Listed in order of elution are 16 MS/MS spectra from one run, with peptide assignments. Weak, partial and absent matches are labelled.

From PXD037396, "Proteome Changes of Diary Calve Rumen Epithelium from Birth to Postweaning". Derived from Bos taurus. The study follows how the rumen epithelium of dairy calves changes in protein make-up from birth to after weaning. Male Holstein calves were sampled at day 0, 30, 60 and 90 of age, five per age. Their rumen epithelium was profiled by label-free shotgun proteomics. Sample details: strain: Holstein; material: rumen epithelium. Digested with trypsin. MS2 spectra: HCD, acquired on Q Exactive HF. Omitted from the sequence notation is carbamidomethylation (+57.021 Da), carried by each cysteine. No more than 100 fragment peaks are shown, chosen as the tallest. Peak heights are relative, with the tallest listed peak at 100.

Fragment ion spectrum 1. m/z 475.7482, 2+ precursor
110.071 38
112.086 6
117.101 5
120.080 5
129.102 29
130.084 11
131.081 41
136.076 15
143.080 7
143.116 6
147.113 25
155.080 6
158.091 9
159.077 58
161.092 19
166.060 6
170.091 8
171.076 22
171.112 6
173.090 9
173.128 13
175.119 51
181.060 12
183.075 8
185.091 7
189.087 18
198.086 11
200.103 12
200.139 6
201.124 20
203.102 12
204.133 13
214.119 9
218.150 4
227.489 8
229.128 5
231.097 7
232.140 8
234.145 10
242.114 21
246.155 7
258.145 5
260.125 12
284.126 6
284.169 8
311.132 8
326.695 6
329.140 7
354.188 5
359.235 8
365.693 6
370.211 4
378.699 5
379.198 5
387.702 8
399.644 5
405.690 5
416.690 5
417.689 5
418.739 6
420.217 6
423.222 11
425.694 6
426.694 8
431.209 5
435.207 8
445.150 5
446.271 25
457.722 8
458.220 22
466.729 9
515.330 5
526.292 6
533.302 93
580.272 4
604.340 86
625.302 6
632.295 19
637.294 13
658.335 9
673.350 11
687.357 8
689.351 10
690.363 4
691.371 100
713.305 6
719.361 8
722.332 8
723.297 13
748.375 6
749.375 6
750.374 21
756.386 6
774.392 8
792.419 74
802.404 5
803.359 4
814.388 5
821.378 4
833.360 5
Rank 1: SATSASSLAR [almost certain, 99%]
Explained peaks:
ion	m/z
R-NH3 immonium	112.086
a2	131.081
internal AT-H2O	155.080
y1-NH3	158.091
b2	159.077
internal TS-CO	161.092
internal TS-H2O	171.076
internal AT	173.090
internal SL-CO	173.128
y1	175.119
internal TS	189.087
internal SL	201.124
y2-NH3	229.128
b3-H2O	242.114
y2	246.155
b3	260.125
y3	359.235
y4	446.271
y5	533.302
y6	604.340
y7	691.371
y8	792.419

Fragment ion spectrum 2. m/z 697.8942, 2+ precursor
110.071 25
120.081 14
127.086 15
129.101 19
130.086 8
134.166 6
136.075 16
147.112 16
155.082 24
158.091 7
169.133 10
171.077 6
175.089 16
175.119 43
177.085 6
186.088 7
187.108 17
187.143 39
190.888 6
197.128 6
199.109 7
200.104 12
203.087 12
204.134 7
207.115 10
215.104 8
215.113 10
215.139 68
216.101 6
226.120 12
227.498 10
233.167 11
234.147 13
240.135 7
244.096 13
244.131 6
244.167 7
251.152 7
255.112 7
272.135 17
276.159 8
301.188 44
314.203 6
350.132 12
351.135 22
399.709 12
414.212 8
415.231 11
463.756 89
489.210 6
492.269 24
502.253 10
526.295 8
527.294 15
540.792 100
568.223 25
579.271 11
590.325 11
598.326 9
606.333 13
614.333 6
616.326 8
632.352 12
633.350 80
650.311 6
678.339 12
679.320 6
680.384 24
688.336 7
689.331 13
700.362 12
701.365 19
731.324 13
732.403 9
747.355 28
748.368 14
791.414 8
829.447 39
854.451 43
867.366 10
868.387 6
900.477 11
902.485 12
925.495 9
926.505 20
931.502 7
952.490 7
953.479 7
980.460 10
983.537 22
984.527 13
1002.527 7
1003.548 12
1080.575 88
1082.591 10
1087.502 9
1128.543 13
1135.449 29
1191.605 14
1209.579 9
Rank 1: TLVPGPPGSSRPTK as its M+1 isotope [almost certain, 99%]
Explained peaks:
ion	m/z
y1-H2O	129.101
y1-NH3	130.086
y1	147.112
a2	187.143
b2-H2O	197.128
b2	215.139
b3	314.203
y8 2+	415.231
y9 2+	463.756
y10 2+	492.269
y11 2+	540.792
y12 2+	590.325
y7	732.403
y8	829.447
y9	926.505
y10	983.537
y11	1080.575

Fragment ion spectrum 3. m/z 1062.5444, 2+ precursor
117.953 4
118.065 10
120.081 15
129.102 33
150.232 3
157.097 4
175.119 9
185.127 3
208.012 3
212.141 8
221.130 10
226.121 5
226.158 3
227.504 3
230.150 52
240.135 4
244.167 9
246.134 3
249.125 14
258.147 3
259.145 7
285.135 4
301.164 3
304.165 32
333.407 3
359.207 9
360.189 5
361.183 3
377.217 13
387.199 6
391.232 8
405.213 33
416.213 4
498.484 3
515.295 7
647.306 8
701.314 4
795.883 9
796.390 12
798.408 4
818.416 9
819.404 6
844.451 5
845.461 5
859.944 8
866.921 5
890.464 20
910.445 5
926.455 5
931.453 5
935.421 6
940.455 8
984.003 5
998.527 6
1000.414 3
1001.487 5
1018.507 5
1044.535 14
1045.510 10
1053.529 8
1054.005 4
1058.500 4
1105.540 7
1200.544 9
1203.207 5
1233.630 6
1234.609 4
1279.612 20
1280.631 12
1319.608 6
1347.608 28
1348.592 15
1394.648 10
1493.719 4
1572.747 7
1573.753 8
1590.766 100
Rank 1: GVFTKPVDSSSQPHQHFPK as its M+1 isotope [almost certain, 99%]
Explained peaks:
ion	m/z
F immonium	120.081
a2	129.102
b2	157.097
internal TK-H2O	212.141
internal FT-CO	221.130
internal TK	230.150
y2	244.167
internal FT	249.125
internal HF	285.135
b3	304.165
a4	377.217
b4-H2O	387.199
y3	391.232
b4	405.213
b5-H2O	515.295
internal PHQHF	647.306
y14 2+	795.883
y14 2+ M+1	796.390
b15 2+	798.408
b8	844.451
b8 M+1	845.461
y15 2+	859.944
b16 2+	866.921
y7	890.464
y16 2+	910.445
b17-H2O 2+	931.453
b17 2+	940.455
y17 2+	984.003
b10-NH3	1001.487
b10	1018.507
parent-NH3 2+	1053.529
b11	1105.540
b12	1233.630
y11	1279.612
y12	1394.648
y13	1493.719
y14-H2O	1572.747
y14-NH3	1573.753
y14	1590.766

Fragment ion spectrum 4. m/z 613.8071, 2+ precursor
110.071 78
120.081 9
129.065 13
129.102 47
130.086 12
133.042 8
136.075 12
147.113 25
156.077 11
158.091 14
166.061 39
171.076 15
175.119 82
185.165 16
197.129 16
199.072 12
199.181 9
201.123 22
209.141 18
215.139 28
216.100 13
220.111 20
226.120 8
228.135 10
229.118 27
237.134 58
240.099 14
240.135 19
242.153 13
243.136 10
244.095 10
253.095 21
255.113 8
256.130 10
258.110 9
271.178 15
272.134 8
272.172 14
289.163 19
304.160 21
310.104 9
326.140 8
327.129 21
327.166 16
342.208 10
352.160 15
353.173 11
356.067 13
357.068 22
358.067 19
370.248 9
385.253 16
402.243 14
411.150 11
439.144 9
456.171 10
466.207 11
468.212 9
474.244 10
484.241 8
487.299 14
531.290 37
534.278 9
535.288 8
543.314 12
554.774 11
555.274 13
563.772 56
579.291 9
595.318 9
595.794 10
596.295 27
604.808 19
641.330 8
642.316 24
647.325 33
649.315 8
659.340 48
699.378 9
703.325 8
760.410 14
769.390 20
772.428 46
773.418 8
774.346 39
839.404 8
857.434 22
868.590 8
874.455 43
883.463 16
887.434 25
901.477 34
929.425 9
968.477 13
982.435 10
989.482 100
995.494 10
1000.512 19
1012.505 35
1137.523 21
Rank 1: VHDNICGALAR as its M+1 isotope [almost certain, 99%]
Explained peaks:
ion	m/z
H immonium	110.071
C(cam) immonium	133.042
y1-NH3	158.091
y1	175.119
a2	209.141
b2	237.134
y3-NH3	342.208
b3	352.160
b4	466.207
y5	487.299
y10-H2O 2+	554.774
y10-H2O 2+ M+1	555.274
y10 2+	563.772
b5	579.291
y6	647.325
y7	760.410
y8-NH3	857.434
y8	874.455
y9	989.482

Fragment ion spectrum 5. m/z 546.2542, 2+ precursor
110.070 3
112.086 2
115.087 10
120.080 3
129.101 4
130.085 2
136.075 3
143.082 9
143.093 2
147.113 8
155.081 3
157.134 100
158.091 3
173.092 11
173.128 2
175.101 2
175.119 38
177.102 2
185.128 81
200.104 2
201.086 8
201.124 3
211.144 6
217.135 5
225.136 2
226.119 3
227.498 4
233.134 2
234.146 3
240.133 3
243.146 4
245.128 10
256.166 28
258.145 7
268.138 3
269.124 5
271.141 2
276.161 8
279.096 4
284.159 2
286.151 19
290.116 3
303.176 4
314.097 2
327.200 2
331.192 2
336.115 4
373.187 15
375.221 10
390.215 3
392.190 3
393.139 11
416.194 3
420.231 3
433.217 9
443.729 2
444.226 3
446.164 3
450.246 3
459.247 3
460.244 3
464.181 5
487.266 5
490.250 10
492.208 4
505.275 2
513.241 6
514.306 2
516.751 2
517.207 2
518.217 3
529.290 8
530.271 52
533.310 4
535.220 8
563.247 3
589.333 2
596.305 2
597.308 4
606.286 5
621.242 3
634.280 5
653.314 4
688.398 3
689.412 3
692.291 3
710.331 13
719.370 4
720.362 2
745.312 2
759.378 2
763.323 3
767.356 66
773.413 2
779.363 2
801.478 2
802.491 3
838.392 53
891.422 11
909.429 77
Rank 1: AEGDGELCIK [about even, 45%] / anything else [about even, 55%]
Explained peaks:
ion	m/z
y1-H2O	129.101
y1-NH3	130.085
y1	147.113
a2	173.092
b2	201.086
y3	420.231
y4	533.310
y6	719.370
y8	891.422

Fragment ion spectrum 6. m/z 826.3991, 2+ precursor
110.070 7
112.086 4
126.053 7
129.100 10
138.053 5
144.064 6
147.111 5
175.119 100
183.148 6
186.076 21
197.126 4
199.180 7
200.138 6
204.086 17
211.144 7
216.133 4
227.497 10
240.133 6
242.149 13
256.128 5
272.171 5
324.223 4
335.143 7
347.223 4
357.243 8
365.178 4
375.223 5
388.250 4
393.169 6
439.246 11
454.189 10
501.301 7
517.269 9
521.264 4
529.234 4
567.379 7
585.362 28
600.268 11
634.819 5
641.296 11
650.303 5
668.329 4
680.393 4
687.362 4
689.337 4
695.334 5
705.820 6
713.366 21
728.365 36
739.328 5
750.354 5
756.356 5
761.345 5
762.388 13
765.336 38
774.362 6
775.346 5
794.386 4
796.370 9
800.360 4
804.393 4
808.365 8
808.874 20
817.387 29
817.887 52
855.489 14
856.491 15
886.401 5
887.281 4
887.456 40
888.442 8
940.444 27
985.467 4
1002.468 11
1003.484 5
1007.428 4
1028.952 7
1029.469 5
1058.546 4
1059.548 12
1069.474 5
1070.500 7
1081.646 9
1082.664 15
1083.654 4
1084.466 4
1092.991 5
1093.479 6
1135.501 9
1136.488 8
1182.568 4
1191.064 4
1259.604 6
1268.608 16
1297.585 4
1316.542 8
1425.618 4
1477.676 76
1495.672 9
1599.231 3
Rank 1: LQEKEDLQELNDR, carrying a sodium ion in place of a proton (+21.982 Da) at an undetermined site [highly likely, 90%]
Explained peaks:
ion	m/z
R-NH3 immonium	112.086
y1	175.119
b2	242.149
a3	365.178
b3	393.169
y4	517.269
b4	521.264
b5	650.303
y11 2+	705.820
b12 2+	739.328
y6-H2O	756.356
y12-NH3 2+	761.345
b6	765.336
y6	774.362
parent-H2O 2+	817.387
parent-NH3 2+	817.887
y7	887.456
y8-NH3	985.467
y8	1002.468
b9	1135.501
y10	1259.604
b12	1477.676

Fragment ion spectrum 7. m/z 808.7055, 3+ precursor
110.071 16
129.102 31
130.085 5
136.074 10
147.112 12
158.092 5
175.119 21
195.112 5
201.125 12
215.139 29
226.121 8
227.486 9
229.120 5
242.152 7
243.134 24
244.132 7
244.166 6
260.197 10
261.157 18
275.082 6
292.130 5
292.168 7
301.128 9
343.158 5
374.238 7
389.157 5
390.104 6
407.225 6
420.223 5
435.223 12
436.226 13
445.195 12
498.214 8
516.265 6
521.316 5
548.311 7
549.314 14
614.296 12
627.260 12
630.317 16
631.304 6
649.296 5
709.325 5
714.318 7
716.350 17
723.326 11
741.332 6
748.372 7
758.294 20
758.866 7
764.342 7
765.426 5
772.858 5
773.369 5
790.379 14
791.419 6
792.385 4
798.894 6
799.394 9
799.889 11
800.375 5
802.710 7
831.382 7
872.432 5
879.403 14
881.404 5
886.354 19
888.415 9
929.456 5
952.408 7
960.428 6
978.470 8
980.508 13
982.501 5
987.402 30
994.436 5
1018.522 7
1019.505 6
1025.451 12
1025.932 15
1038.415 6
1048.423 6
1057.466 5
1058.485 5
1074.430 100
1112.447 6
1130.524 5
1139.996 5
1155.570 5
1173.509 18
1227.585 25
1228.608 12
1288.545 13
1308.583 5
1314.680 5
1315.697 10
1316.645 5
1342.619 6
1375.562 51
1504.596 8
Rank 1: KYQNEEDSLGGSHVMVCDINK as its M+1 isotope [almost certain, 99%]
Explained peaks:
ion	m/z
H immonium	110.071
y1-H2O	129.102
y1-NH3	130.085
Y immonium	136.074
y1	147.112
y2-NH3	244.132
y2	261.157
b2	292.168
y3	374.238
b3	420.223
b7-H2O 2+	445.195
b4-H2O	516.265
y5	649.296
b13-H2O 2+	714.318
b13 2+	723.326
y6	748.372
y14 2+	758.866
b14-NH3 2+	764.342
b14 2+	772.858
parent-NH3 3+	802.710
y7	879.403
y8	978.470
b18 2+	1025.451
y19-H2O 2+	1057.466
b12	1308.583

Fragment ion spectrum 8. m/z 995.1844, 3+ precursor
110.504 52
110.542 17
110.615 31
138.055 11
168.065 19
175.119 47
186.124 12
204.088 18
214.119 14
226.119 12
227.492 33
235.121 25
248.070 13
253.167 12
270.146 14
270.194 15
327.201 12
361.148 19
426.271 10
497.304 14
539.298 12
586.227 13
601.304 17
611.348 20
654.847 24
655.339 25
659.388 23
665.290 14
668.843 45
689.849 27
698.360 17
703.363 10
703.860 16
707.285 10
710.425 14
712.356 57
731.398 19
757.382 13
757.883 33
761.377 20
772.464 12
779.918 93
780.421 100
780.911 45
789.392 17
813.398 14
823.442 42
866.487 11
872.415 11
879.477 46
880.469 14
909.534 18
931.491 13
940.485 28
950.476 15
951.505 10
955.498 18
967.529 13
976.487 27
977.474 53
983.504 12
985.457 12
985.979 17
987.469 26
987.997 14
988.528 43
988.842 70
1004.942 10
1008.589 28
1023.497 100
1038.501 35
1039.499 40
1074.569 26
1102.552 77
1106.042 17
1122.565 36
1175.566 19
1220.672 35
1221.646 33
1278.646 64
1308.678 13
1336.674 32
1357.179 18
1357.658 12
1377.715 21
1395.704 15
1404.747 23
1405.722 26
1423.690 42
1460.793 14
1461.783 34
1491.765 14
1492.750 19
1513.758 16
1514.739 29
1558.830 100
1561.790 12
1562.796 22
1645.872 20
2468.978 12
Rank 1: LRPQSAQSSFPHSPGPSPDVHLATLAQR as its M+2 isotope [highly likely, 90%]
Explained peaks:
ion	m/z
y1	175.119
b2-NH3	253.167
b2	270.194
y6	659.388
b12 2+	668.843
b13-H2O 2+	703.363
b13-H2O 2+ M+1	703.860
b13 2+	712.356
y14 2+	731.398
y7	772.464
y15 2+	779.918
y15 2+ M+1	780.421
b15 2+	789.392
y16 2+	823.442
b17-H2O 2+	872.415
y8	909.534
y18-H2O 2+	931.491
y18 2+	940.485
b9	955.498
b19 2+	987.469
parent-H2O 3+	988.528
parent-NH3 3+	988.842
y9	1008.589
a10	1074.569
b10	1102.552
y11	1220.672
a12	1308.678
b12	1336.674
b27-NH3 2+	1395.704
y13	1404.747
b13-H2O	1405.722
b13	1423.690
y14	1461.783
y15	1558.830
y16	1645.872

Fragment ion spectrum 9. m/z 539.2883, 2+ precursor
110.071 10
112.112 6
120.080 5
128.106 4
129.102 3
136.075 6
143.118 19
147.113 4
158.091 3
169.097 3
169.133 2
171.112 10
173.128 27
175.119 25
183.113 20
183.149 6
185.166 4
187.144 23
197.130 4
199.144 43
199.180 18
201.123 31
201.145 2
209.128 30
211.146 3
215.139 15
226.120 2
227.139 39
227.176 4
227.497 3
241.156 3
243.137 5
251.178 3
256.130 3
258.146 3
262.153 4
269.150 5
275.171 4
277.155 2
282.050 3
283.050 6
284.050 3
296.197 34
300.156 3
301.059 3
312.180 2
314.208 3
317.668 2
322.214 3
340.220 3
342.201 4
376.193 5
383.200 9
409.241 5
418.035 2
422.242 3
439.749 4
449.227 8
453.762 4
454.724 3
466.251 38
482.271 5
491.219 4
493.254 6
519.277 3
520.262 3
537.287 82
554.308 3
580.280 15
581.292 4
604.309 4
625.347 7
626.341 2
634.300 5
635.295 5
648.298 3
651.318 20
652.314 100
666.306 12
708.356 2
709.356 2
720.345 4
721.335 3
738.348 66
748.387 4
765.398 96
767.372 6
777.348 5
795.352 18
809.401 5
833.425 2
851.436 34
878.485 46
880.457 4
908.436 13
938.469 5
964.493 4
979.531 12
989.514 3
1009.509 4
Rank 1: [Delta:H(2)C(2)]-ISISASGGGFR [more likely than not, 80%] / anything else [less likely, 20%]
Explained peaks:
ion	m/z
a1	112.112
F immonium	120.080
y1-NH3	158.091
y1	175.119
a2	199.144
b2-H2O	209.128
b2	227.139
b3-H2O	322.214
b3	340.220
b4-H2O	409.241
y5	493.254
y6	580.280
y7-NH3	634.300
y7	651.318
y8-H2O	720.345
y8-NH3	721.335
y8	738.348
y9-H2O	833.425
y9	851.436
y10	938.469

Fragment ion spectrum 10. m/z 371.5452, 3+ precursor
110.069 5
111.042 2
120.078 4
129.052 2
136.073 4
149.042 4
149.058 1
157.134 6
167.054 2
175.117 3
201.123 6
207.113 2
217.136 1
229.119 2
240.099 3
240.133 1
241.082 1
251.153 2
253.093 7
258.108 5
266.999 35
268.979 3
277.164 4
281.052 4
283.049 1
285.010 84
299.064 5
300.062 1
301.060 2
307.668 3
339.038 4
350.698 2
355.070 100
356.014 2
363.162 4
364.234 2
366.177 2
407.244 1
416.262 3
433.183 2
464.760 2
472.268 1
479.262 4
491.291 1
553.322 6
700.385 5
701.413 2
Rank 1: AIDLFHQIR [highly likely, 90%]
Explained peaks:
ion	m/z
H immonium	110.069
F immonium	120.078
a2	157.134
y1	175.117
y4 2+	277.164
y5 2+	350.698
y6 2+	407.244
y3	416.262
y7 2+	464.760
y4	553.322
y5	700.385

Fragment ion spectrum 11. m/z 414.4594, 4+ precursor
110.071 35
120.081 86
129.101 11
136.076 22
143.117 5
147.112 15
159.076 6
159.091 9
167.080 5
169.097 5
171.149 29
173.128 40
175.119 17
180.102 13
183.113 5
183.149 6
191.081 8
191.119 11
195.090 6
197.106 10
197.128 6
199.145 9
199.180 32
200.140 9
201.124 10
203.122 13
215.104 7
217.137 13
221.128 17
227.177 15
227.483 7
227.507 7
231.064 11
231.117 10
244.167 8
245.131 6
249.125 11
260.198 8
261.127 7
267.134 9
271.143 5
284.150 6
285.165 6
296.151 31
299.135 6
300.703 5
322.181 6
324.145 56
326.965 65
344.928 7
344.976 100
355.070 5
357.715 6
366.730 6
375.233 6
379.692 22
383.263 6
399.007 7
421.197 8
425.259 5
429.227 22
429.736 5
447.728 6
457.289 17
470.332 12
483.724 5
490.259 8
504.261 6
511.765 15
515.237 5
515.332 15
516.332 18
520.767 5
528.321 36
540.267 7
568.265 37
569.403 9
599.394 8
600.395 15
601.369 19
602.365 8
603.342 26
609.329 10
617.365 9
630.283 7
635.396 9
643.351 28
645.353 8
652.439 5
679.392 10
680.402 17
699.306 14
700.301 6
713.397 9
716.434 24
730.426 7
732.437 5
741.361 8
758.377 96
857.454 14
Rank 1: HWPFMVVN[Deamidated]DAGRPK [almost certain, 99%]
Explained peaks:
ion	m/z
H immonium	110.071
F immonium	120.081
y1-H2O	129.101
y1	147.112
W immonium	159.091
y2	244.167
internal AGR	285.165
a2	296.151
y6 2+	322.181
b2	324.145
y7 2+	379.692
b3	421.197
y8 2+	429.227
y4	457.289
y5	528.321
a4	540.267
b4	568.265
y6	643.351
b5	699.306
y7	758.377
y8	857.454

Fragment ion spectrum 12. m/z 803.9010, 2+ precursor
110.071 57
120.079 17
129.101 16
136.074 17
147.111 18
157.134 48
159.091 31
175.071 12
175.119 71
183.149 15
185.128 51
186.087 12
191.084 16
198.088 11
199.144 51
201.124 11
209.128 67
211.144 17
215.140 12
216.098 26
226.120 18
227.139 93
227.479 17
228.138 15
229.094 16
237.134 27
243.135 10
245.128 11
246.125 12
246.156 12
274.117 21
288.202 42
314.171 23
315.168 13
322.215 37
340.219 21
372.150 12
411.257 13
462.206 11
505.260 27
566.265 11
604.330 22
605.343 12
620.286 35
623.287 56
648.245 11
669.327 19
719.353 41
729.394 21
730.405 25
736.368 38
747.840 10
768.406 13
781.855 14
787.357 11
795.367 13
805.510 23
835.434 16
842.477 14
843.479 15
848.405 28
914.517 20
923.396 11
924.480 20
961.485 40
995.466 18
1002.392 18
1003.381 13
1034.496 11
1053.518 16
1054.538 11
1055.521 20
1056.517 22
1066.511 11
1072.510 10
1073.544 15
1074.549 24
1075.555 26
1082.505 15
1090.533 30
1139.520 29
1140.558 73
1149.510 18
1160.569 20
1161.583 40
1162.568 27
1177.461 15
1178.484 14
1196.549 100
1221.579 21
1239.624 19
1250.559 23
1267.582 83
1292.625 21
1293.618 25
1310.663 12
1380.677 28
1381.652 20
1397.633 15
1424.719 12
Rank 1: [Delta:H(2)C(2)]-ISIAGGSCVIGGGYGGR [highly likely, 85%] / anything else [less likely, 15%]
Explained peaks:
ion	m/z
Y immonium	136.074
y1	175.119
internal AGG	186.087
a2	199.144
b2-H2O	209.128
b2	227.139
b3-H2O	322.215
b3	340.219
b4	411.257
y6	566.265
y7	623.287
y8-NH3	719.353
y8	736.368
y9	835.434
y10	995.466
y11	1082.505
y12	1139.520
y13	1196.549
y14-NH3	1250.559
y14	1267.582
y15	1380.677

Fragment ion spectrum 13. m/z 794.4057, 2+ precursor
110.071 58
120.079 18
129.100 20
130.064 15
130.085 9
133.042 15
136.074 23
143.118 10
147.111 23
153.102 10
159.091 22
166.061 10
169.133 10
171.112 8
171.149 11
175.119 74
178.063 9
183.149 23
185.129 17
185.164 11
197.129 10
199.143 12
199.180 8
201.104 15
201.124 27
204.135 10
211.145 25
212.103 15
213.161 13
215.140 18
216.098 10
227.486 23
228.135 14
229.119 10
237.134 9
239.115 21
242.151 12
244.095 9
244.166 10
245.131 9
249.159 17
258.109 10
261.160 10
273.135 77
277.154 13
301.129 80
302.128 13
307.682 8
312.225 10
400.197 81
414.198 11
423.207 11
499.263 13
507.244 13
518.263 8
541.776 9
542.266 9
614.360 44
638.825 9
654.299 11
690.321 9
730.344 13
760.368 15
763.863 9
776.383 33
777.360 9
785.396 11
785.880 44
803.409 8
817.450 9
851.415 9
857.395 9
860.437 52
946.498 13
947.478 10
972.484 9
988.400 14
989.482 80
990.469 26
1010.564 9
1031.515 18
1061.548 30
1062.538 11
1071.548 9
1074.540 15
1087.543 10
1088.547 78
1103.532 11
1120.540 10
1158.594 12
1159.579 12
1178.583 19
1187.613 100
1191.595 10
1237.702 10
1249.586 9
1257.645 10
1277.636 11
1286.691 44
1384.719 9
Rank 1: NWVVVEGLNTHYR as its M+1 isotope [almost certain, 99%]
Explained peaks:
ion	m/z
H immonium	110.071
Y immonium	136.074
internal GL-CO	143.118
W immonium	159.091
internal GL	171.112
internal VV-CO	171.149
y1	175.119
internal VV	199.143
internal VE-CO	201.124
internal NT	216.098
internal LN	228.135
internal VE	229.119
internal TH	239.115
a2	273.135
b2	301.129
b3	400.197
internal EGLN	414.198
b4	499.263
y5	690.321
parent-NH3 2+	785.396
y6	803.409
y7	860.437
y8	989.482
y9	1088.547
y10	1187.613
y11	1286.691

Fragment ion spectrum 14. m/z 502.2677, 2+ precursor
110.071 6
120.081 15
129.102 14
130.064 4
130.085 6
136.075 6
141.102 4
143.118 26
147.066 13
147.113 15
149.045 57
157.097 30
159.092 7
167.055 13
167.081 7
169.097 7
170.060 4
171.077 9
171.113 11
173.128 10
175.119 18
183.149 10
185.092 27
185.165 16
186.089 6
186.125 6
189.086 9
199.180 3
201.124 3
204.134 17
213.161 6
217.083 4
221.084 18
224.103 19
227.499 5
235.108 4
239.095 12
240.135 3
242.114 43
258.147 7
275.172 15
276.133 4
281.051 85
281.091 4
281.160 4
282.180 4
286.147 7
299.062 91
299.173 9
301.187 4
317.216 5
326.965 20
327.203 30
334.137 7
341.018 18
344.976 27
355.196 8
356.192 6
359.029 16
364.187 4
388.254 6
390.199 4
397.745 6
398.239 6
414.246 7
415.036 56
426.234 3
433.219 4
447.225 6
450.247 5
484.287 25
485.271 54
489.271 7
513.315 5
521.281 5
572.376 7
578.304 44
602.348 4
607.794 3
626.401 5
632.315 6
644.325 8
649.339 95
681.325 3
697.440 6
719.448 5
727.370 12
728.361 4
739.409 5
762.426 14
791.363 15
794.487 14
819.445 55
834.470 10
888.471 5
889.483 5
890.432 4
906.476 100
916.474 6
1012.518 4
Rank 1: PSGIAGAFQR [almost certain, 99%]
Explained peaks:
ion	m/z
F immonium	120.081
a2	157.097
b2-H2O	167.081
y1	175.119
b2	185.092
b3-H2O	224.103
internal SGI-H2O	240.135
b3	242.114
internal SGI	258.147
internal GAF	276.133
y2-NH3	286.147
internal GIAG	299.173
a4	327.203
b4	355.196
a5	398.239
b5	426.234
y3-NH3	433.219
y3	450.247
y4	521.281
y5	578.304
y6-NH3	632.315
y6	649.339
y7	762.426
y8	819.445
y9-H2O	888.471
y9	906.476

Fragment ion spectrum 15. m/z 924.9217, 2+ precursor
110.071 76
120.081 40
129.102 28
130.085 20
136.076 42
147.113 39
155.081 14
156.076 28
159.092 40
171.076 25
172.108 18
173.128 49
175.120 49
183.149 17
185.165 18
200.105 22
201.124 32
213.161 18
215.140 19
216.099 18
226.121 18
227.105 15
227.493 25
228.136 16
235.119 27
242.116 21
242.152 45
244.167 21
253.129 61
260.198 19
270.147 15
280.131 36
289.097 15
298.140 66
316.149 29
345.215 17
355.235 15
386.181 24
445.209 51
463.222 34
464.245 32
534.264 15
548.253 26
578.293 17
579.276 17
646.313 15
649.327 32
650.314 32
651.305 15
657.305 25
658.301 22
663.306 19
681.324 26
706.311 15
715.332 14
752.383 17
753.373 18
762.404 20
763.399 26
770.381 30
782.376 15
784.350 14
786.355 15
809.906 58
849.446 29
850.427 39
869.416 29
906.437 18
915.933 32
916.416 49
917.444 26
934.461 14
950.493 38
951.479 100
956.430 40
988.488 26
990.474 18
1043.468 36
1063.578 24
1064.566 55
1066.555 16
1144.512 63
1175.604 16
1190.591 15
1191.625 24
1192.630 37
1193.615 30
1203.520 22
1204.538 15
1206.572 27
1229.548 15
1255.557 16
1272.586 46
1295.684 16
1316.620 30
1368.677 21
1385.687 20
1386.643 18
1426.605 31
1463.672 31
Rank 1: QAWFIENEEQEYIK and a sodium ion in place of a proton (+21.982 Da), position not fixed by the fragments [less likely, 35%] / anything else [more likely than not, 65%]
Explained peaks:
ion	m/z
F immonium	120.081
y1-H2O	129.102
y1-NH3	130.085
Y immonium	136.076
y1	147.113
W immonium	159.092
a2	172.108
b2	200.105
y2	260.198
b3	386.181
parent-H2O 2+	915.933
parent-NH3 2+	916.416
y9	1203.520
y10	1316.620
b11	1426.605
y11	1463.672

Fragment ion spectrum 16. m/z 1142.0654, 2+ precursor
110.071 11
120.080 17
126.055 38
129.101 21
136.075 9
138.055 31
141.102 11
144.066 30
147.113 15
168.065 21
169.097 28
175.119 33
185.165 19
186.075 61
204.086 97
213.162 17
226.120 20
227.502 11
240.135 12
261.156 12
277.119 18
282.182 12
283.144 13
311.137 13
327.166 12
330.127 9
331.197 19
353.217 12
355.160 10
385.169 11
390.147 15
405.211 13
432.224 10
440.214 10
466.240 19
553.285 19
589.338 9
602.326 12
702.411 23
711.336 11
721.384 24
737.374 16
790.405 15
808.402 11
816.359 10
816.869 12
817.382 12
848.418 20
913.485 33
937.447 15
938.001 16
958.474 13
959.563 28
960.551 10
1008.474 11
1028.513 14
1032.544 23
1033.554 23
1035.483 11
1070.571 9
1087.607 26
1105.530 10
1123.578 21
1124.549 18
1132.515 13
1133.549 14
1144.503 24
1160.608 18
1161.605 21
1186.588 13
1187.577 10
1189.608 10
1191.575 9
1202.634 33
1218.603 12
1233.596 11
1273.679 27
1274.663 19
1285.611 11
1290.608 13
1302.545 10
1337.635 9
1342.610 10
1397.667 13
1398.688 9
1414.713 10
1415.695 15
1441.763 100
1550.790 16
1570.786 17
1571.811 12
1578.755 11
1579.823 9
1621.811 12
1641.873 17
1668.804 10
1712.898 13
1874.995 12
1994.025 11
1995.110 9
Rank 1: LVAEEYYEVLDHCSSILNK as its M+1 isotope [more likely than not, 65%] / anything else [less likely, 35%]
Explained peaks:
ion	m/z
H immonium	110.071
y1-H2O	129.101
Y immonium	136.075
y1	147.113
a2	185.165
b2	213.162
y2	261.156
y8	958.474
y17 2+	1035.483
y10	1186.588
b10-H2O	1191.575
y12-NH3	1397.667
y12	1414.713